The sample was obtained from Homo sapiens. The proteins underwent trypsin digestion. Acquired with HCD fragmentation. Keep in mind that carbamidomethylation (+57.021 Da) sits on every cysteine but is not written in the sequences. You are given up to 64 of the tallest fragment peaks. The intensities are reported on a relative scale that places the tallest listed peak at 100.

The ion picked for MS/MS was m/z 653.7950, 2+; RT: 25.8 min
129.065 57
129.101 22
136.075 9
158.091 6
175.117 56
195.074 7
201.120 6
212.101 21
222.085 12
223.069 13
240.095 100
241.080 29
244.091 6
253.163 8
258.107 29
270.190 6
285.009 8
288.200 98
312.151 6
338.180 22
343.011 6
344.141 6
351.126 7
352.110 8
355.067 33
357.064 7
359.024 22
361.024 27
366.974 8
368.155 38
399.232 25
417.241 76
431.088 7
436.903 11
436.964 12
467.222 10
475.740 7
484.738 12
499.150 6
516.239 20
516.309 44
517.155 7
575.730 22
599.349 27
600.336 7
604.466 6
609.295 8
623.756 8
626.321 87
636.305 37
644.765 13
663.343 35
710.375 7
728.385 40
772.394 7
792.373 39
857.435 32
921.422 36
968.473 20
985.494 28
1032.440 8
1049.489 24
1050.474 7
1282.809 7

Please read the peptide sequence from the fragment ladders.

Precursor m/z 653.7950 at 2+ works out to 1305.575 Da neutral mass.

The y series goes from the C-terminus, and its starting value is water plus a proton (19.018):
y1 175.117: +156.099 = R
y2 288.200: +113.083 = L/I
y3 417.241: +129.041 = E
y4 516.309: +99.068 = V
y5 663.343: +147.034 = M(+15.99)
y7 921.422: +258.079 = maybe E + E
y8 1049.489: +128.067 = Q
MH+ exceeds the last y ion by 257.09, corresponding to possibly C(+57.02) + P, or E + Q

Partial sequence: <gap 257.09>Q<gap 258.079>M(+15.99)VELR. Mass does not tell L from I, so L stands for either.

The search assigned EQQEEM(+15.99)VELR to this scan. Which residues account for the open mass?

EQ weighs 257.101, for the gap of 257.09.
EE weighs 258.085, for the gap of 258.079.
The peptide's calculated mass is 1305.587 Da.

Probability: 99%
Assignments: 158.091: y1-NH3, 175.117: y1, 240.095: b2-H2O, 241.080: b2-NH3, 258.107: b2, 270.190: y2-H2O, 288.200: y2, 368.155: b3-H2O, 399.232: y3-H2O, 417.241: y3, 516.239: y8-H2O^2+, 516.309: y4, 599.349: y5-CH4SO, 663.343: y5, 728.385: y6-CH4SO, 921.422: y7, 1049.489: y8